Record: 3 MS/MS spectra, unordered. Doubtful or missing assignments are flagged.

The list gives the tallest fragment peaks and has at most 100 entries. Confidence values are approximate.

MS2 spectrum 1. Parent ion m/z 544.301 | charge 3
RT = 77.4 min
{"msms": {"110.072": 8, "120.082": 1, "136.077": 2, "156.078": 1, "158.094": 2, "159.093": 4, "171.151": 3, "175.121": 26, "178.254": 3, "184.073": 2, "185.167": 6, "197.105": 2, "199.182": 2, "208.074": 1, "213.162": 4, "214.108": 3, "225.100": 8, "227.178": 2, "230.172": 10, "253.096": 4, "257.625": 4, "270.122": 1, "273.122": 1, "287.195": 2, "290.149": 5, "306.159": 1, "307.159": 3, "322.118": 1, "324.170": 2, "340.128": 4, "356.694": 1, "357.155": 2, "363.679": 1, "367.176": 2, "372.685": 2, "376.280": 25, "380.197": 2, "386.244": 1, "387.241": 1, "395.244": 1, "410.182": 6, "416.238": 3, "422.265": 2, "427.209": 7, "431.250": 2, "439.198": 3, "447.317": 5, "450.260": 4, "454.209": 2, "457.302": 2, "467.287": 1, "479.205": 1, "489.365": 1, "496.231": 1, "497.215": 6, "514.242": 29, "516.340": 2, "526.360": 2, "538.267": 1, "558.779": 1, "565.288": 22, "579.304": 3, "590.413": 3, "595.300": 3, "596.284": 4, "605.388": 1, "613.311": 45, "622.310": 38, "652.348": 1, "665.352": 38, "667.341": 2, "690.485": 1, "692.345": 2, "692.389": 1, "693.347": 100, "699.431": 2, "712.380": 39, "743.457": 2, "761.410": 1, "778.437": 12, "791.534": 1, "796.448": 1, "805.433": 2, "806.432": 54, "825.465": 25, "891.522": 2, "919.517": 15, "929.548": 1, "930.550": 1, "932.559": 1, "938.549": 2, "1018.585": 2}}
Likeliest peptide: (tmt)-GYDGAILVVSHDR
Confidence: 99%
Lower-ranked matches: none close
Intensity explained: 84%; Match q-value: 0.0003
Peaks accounted for: 175.121 y1 +R; 290.149 y2 +D; 427.209 y3 +H; 214.108 y3^2; 514.242 y4 +S; 257.625 y4^2; 613.311 y5 +V; 307.159 y5^2; 712.380 y6 +V; 356.694 y6^2; 825.465 y7 +L; 938.549 y8 +I; 287.195 b1 +(tmt)-G; 450.260 b2 +Y; 565.288 b3 +D; 622.310 b4 +G; 693.347 b5 +A; 806.432 b6 +I; 919.517 b7 +L; 1018.585 b8 +V; 158.094 y1-NH3; 273.122 y2-NH3; 410.182 y3-NH3; 496.231 y4-H2O; 497.215 y4-NH3; 595.300 y5-H2O; 596.284 y5-NH3; 422.265 a2; 665.352 a5; 778.437 a6; 891.522 a7; 185.167 int. LV-CO; 197.105 int. SH-CO; 199.182 int. IL-CO; 213.162 int. LV; 225.100 int. SH; 227.178 int. IL; 253.096 int. HD; 306.159 int. VSH-H2O; 322.118 int. SHD-H2O; 324.170 int. VSH; 340.128 int. SHD; 439.198 int. VSHD; 110.072 imm. H; 136.077 imm. Y; 230.172 intact tag

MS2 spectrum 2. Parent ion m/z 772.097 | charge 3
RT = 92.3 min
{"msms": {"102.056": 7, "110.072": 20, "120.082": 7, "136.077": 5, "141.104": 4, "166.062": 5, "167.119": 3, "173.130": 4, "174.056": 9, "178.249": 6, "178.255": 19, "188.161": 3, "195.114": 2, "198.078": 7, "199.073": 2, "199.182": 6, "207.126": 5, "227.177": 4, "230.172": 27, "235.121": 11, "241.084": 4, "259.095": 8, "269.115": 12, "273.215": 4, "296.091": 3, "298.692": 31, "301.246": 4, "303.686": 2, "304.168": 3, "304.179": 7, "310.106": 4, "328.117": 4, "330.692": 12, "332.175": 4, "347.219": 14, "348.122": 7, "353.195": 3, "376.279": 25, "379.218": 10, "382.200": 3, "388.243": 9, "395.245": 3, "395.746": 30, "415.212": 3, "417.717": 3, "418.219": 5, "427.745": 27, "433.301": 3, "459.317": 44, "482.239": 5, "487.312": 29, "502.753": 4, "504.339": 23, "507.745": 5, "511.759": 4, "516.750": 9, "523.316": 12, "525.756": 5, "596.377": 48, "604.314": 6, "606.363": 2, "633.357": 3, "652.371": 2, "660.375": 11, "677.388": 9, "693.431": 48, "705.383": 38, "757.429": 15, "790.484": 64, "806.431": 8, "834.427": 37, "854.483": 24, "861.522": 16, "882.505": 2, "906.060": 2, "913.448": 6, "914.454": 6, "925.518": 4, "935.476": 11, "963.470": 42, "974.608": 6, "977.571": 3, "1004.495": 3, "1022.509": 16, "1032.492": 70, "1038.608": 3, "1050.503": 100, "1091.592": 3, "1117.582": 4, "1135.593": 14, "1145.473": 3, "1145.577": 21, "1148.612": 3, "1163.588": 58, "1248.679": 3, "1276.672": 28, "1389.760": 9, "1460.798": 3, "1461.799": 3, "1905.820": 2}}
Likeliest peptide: (tmt)-STMQELNSRLASYLDK(tmt)
Confidence: 70%
Lower-ranked matches: something else (confidence 30%)
Peaks accounted for: 376.279 y1 +K(tmt); 854.483 y5; 427.745 y5^2; 925.518 y6 +A; 1038.608 y7 +L; 1276.672 b9; 1389.760 b10 +L; 1460.798 b11 +A; 102.056 imm. E; 136.077 imm. Y; 230.172 intact tag; 1461.799 b11 iso1

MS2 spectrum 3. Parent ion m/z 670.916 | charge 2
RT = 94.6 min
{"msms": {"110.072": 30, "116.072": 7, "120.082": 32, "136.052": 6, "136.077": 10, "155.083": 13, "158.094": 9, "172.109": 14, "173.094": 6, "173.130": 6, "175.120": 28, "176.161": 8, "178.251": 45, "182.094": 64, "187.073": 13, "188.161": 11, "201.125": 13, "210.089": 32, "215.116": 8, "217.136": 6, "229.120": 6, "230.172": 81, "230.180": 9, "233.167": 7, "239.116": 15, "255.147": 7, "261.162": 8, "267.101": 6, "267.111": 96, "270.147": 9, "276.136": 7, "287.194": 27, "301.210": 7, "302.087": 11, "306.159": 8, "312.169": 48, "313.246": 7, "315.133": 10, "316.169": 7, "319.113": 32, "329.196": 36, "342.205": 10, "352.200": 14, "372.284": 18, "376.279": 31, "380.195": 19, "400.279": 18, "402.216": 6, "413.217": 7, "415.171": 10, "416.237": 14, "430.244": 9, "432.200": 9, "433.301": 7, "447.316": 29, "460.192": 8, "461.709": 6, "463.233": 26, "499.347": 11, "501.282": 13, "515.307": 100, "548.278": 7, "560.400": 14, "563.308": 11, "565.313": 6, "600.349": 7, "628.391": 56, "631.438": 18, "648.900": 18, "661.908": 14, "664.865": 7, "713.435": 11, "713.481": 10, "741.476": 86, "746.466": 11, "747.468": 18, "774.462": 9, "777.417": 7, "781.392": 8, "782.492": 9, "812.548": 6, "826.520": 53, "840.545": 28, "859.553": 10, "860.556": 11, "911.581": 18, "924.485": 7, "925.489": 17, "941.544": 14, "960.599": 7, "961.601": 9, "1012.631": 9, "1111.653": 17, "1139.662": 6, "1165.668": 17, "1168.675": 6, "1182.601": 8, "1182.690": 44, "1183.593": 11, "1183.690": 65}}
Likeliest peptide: (tmt)-GIDILVATPGR
Confidence: 99%
Lower-ranked matches: none close
Intensity explained: 39%; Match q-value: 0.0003
Peaks accounted for: 175.120 y1 +R; 329.196 y3 +PG; 430.244 y4 +T; 501.282 y5 +A; 600.349 y6 +V; 713.435 y7 +L; 826.520 y8 +I; 941.544 y9 +D; 287.194 b1 +(tmt)-G; 400.279 b2 +I; 515.307 b3 +D; 628.391 b4 +I; 741.476 b5 +L; 840.545 b6 +V; 911.581 b7 +A; 1012.631 b8 +T; 158.094 y1-NH3; 215.116 y2-NH3; 312.169 y3-NH3; 413.217 y4-NH3; 372.284 a2; 713.481 a5; 812.548 a6; 661.908 p-H2O^2; 270.147 int. ATP; 342.205 int. IDI; 230.172 intact tag

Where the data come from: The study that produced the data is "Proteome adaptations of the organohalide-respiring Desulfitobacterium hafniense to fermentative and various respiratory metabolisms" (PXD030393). Taxonomy: Desulfitobacterium hafniense DCB-2. The sample: strain: DCB-2; material: cells; extract: OFF-Gel peptide fraction; fraction: 05. Digestion enzyme: trypsin. These are HCD spectra acquired on Orbitrap Fusion Lumos.